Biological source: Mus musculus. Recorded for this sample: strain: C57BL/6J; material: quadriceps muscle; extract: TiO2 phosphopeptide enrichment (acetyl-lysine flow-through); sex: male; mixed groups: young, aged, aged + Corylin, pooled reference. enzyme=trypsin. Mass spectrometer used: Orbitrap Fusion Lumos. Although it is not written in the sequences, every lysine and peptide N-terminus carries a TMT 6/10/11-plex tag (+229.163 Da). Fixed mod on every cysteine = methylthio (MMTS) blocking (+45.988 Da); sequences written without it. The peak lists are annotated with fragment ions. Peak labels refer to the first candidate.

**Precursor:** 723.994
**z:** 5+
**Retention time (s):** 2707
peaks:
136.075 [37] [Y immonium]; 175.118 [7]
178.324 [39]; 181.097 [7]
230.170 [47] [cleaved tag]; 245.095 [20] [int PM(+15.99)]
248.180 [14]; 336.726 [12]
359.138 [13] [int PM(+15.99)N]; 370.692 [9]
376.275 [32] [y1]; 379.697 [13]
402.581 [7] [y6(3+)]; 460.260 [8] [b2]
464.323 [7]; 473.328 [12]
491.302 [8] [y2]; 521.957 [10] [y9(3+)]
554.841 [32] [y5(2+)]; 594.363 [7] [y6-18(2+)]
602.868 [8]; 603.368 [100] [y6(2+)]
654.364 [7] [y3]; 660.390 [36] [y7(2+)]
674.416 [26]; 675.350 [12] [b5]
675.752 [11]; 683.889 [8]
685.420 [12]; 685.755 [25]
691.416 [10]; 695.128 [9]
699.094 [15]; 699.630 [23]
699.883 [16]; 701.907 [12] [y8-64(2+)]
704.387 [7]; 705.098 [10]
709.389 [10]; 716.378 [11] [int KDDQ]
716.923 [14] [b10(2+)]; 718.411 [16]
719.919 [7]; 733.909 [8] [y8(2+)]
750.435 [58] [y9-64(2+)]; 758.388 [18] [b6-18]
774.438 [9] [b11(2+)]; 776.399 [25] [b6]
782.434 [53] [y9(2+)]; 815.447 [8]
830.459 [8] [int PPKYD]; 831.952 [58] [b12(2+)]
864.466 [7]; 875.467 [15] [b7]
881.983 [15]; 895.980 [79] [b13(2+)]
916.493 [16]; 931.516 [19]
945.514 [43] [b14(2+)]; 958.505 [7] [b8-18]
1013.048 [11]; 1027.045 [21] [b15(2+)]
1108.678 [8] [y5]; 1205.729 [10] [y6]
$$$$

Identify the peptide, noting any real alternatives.
TEGGTTVTVKDDQVYPM(+15.99)NPPKYDK, 0.99

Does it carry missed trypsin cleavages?
2 (after K10 and K21).

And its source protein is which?
Myosin-1 (Myh1, Q5SX40), residues 64 to 87.

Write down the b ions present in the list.
b2, b5, b6, b7, b10, b11, b12, b13, b14 and b15.